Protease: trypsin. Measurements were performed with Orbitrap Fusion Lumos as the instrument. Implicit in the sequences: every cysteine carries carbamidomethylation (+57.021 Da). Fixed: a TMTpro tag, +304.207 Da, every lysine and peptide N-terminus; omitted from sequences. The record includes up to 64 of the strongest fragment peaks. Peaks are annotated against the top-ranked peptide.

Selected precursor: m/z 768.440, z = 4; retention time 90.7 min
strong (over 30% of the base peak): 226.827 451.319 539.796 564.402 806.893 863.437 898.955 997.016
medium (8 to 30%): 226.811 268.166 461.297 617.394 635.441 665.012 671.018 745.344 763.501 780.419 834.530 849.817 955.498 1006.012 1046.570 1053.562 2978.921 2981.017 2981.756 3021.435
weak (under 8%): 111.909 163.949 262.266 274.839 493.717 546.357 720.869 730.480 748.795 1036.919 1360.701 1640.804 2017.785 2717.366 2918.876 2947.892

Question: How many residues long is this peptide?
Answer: A total of 23 residues.

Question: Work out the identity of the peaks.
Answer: 451.32 is y1 +K | 564.40 is y2 +I | 635.44 is y3 +A | 763.50 is y4 +Q | 834.53 is y5 +A | 546.36 is b2 +QI | 1046.57 is b7 | 720.87 is b10^2 +HQE | 806.89 is b12^2 +GD | 863.44 is b13^2 +L | 898.96 is b14^2 +A | 955.50 is b15^2 +I | 1006.01 is b16^2 +T | 997.02 is b16-18^2 | 1053.56 is b17-18^2

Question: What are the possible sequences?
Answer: QINDTLGHQEGDLAITLLAQAIK [99%]